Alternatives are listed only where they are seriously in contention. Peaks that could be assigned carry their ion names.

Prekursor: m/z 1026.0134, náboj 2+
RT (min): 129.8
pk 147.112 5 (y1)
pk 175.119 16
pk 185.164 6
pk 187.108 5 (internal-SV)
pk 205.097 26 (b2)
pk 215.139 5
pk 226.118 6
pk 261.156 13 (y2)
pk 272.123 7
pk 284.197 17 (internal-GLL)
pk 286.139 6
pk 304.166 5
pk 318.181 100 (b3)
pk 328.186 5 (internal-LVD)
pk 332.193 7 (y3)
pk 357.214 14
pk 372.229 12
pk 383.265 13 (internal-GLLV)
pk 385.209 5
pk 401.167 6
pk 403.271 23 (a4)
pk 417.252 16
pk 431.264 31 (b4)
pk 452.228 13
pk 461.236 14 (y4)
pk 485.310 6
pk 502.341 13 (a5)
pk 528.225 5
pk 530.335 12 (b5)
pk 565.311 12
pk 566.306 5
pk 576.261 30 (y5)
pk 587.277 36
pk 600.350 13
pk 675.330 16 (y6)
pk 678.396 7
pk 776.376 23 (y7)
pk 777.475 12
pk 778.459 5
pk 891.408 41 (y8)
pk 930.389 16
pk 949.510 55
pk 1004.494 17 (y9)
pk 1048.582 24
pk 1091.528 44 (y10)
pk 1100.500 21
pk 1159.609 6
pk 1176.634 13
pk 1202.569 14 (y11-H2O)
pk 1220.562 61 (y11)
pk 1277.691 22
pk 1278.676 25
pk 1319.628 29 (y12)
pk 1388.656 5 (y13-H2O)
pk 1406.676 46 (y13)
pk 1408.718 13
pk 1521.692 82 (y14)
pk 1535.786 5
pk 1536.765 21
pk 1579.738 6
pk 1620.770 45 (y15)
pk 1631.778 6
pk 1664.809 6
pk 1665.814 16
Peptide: FGLLVDSVESIDTVDEANK (99%)
Mass error: +0.8 ppm
Intensity explained: 61%
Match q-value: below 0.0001

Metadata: Conditions of this sample: organism: Bdellovibrio bacteriovorus; material: cells; extract: whole cell extract; method: Q Exactive, HCD, 120 min gradient. The protease used was trypsin. The spectra were recorded with HCD fragmentation.